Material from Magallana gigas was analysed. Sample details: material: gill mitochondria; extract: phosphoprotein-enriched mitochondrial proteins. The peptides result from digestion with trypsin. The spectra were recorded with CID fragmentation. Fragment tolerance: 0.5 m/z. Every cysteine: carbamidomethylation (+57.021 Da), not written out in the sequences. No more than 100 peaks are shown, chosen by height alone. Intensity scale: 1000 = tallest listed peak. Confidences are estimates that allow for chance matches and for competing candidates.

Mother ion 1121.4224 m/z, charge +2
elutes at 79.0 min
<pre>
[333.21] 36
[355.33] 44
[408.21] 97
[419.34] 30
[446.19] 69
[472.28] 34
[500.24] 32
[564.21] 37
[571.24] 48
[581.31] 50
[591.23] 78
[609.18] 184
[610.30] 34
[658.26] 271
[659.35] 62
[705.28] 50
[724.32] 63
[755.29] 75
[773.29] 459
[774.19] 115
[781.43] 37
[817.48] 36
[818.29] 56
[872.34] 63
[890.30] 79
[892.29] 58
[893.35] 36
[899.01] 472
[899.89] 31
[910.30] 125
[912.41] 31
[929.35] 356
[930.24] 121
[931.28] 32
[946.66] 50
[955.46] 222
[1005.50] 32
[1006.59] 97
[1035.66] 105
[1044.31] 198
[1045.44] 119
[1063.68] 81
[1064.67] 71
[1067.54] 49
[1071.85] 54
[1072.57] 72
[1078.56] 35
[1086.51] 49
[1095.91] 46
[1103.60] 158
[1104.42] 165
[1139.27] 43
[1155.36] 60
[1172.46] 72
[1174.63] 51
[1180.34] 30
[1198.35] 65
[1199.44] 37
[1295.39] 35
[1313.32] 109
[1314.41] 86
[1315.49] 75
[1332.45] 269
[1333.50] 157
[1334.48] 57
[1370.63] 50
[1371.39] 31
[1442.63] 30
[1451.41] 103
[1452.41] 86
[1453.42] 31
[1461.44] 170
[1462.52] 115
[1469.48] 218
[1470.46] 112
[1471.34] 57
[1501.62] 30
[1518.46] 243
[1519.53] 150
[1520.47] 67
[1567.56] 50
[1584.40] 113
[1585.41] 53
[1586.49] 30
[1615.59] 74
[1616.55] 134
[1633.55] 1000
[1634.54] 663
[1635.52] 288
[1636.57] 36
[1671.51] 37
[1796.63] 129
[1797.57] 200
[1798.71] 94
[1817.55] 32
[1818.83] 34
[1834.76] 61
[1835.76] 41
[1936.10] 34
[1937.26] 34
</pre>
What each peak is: 408.21 [y3 +TCK]; 571.24 [y4 +Y]; 658.26 [y5 +S]; 773.29 [y6 +D]; 872.34 [y7 +V]; 929.35 [y8 +G]; 1044.31 [y9 +D]; 1333.50 [y11 +CE]; 1462.52 [y12 +E]; 1519.53 [y13 +G]; 1633.55 [y14 +N]; 1796.63 [y15 +Y]; 899.01 [y15^2]; 955.46 [y16^2 +L]; 1035.66 [y17^2 +C]; 446.19 [b4]; 609.18 [b5 +Y]; 1198.35 [b10]; 1313.32 [b11 +D]; 1469.48 [b13 +GV]; 1584.40 [b14 +D]; 1671.51 [b15 +S]; 1834.76 [b16 +Y]; 755.29 [y6-18]; 912.41 [y8-17]; 1155.36 [y10-18]; 1615.59 [y14-18]; 1616.55 [y14-17]; 591.23 [b5-18]; 705.28 [b6-18]; 892.29 [b8-17]; 1180.34 [b10-18]; 1295.39 [b11-18]; 1451.41 [b13-18]; 1567.56 [b14-17]; 1817.55 [b16-17]; 581.31 [a5]; 610.30 [b5 13C]; 659.35 [y5 13C]; 774.19 [y6 13C]; 893.35 [b8-17 13C]; 930.24 [y8 13C]; 1045.44 [y9 13C]; 1199.44 [b10 13C]; 1314.41 [b11 13C]; 1334.48 [y11 13C]; 1452.41 [b13-18 13C]; 1470.46 [b13 13C]; 1520.47 [y13 13C]; 1585.41 [b14 13C]; 1634.54 [y14 13C]; 1835.76 [b16 13C]
Candidates, best first: {"DGCLYNGECEDGVDSYTCK": "high, 99%"}
Modified residues: only the fixed ones
Molecular formula: C89H132N24O38S3
Calculated mass: 2240.8296 Da
Error: +0.3 ppm
Explained intensity: 67%
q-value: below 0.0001
Taxon: Magallana gigas
Observed mass: 2240.830 Da
Order not fixed by the main ion series: D1-G2, C9-E10, T17-K19